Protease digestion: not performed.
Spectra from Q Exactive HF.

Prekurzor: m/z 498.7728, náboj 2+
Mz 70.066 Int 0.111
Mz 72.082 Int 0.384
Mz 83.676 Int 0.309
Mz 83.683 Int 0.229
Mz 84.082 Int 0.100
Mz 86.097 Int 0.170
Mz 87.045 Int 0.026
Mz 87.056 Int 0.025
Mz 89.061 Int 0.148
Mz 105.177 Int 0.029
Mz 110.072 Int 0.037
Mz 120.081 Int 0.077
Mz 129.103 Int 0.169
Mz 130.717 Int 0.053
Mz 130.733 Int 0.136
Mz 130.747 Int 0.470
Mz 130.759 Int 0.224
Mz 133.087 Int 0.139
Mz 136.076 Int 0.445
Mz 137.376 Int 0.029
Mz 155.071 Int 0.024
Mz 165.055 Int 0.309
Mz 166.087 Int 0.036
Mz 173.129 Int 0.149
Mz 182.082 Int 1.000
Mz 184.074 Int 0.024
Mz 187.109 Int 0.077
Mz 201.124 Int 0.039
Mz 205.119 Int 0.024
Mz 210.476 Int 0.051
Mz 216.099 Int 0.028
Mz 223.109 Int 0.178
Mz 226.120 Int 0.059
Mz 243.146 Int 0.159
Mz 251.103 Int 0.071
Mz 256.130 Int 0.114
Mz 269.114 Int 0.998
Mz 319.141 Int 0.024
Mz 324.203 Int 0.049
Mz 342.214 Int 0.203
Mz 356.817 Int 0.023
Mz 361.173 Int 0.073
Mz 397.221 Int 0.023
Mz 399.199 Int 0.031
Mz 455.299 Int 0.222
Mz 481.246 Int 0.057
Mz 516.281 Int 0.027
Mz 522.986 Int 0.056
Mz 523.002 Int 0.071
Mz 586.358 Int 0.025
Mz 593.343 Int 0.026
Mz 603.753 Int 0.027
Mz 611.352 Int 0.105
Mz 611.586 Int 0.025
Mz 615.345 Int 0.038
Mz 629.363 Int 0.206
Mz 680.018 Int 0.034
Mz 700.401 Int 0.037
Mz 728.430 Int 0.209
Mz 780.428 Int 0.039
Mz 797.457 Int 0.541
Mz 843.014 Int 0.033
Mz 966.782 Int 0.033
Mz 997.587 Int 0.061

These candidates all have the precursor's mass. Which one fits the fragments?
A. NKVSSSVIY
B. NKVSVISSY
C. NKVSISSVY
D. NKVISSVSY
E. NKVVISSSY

Candidate D. How many b and y ions does each candidate match? 4 for A, 5 for B, 4 for C, 7 for D and 5 for E.

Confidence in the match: 99%
Matched peaks: 182.082 -> y1, 269.114 -> y2, 243.146 -> b2, 342.214 -> b3, 455.299 -> b4, 629.363 -> b6, 728.430 -> b7, 251.103 -> y2-H2O, 226.120 -> b2-NH3, 324.203 -> b3-H2O, 611.352 -> b6-H2O, 797.457 -> b8-H2O, 87.056 -> a1, 173.129 -> IS-CO internal, 187.109 -> SV internal, 201.124 -> IS internal, 361.173 -> SSVS internal, 72.082 -> immonium V, 84.082 -> immonium K-NH3, 86.097 -> immonium L/I, 136.076 -> immonium Y